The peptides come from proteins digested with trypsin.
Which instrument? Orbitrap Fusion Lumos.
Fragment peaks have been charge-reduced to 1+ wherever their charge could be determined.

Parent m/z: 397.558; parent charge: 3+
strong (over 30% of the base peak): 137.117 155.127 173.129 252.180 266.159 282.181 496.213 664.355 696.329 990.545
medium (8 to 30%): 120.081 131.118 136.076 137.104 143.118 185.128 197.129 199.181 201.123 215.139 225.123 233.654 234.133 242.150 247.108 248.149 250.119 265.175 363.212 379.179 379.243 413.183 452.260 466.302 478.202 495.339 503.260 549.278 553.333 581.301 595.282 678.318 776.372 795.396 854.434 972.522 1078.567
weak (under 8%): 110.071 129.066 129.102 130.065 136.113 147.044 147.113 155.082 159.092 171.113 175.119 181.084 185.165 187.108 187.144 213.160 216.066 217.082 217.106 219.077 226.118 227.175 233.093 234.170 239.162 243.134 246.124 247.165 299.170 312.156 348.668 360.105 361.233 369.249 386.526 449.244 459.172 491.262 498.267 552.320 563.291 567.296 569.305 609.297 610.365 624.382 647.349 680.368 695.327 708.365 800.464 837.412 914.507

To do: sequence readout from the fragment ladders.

The 3+ precursor at m/z 397.558 corresponds to a neutral mass of 1189.652 Da.

y series (read from the C-terminus; start 19.018, water plus a proton):
y1 155.127: +136.109 = K(+8.01)
y ion 495.339: +340.212 = a gap of unknown composition
y ion 610.365: +115.026 = D
y ion 854.434: +244.069 = a gap that may be D + E, or M(+15.99) + P (this step gives no order)
y ion 990.545: +136.111 = K(+8.01)
How far from the last y ion to MH+? 200.11 = a gap that may be L/I + S, or T + V (this step gives no order)

Start at 1.007 (a proton) and follow the b series from the N-terminus:
b2 201.123: +200.116 = a gap that may be L/I + S, or T + V (this step gives no order)
b ion 452.260: +251.137 = a gap of unknown composition
b ion 581.301: +129.041 = E
b ion 696.329: +115.028 = D
b ion 795.396: +99.067 = V
(MH+ - H2O) less the final b ion: 377.25 = a gap of unknown composition

Across the two ladders, b 452.260 to the complement of y 854.434: 115.03 = D
Across the two ladders, b 795.396 to the complement of y 155.127: 241.14 = a gap that may be L/I + Q (this step gives no order)

Sequence with mass gaps: {200.116}K(+8.01)DEDV{241.14}K(+8.01).

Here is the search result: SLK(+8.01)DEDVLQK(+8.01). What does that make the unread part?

200.116: SL, 200.116 by calculation
241.14: LQ, 241.143 by calculation
Calculated mass 1189.653 Da; observed 1189.652 Da.

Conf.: 0.99
Fragment assignments:
b(6)	696.329
y(1)-H2O	137.117
a(2)	173.129
y(1)	155.127
y(2)-NH3	266.159
y(8)	990.545
internal K(+8.01)DED	496.213
y(7)	854.434
y(2)-H2O	265.175
y(4)	495.339
b(5)	581.301
y(3)-NH3	379.243
b(2)	201.123
b(7)	795.396
b(4)	452.260
b(6)-H2O	678.318
y(5)	610.365
b(6)^2+	348.668
internal DED	360.105
internal DEDV	459.172
y(9)^2+	552.320
y(7)-NH3	837.412
b(5)-H2O	563.291